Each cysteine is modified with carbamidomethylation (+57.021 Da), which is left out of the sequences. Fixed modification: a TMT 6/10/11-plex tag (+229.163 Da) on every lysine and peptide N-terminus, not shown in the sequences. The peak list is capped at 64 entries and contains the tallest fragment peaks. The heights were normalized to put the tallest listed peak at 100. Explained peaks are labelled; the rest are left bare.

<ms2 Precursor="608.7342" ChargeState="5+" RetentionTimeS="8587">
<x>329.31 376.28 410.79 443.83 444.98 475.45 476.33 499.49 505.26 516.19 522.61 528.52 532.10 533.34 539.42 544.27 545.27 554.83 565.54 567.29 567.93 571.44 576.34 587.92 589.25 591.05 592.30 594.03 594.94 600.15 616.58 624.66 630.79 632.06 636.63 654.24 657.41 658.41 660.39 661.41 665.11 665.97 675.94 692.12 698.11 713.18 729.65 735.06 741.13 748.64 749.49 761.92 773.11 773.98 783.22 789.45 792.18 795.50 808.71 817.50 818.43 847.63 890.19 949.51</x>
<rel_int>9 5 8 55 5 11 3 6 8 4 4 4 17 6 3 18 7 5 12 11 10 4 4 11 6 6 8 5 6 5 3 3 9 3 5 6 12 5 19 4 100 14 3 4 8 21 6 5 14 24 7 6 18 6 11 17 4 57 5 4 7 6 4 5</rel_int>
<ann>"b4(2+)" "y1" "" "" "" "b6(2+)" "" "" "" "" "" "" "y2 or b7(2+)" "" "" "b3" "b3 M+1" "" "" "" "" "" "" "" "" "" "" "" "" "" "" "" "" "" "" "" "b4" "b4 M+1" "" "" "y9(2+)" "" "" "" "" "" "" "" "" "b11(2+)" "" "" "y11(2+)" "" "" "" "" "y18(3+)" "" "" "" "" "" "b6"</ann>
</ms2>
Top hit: TNVLYELAQYASEPSEQELLRK
Assignment confidence: 99%
Elemental formula: C130[13C]8H221N31[15N]2O43
Precursor mass error: +0.5 ppm
Bond coverage: 6 of 21
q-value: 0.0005
Protein match: NADPH--cytochrome P450 reductase (POR, P16435)
Protein positions: 383-404
Protein's organism: Homo sapiens
Measured neutral mass: 3038.635 Da

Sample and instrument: The origin of the sample is Homo sapiens. Experimental condition: fraction: 18. Digestion of the proteins employed trypsin. Fragmentation by CID; spectra measured on Orbitrap Fusion Lumos. Fragment m/z values are accurate only to about 0.5.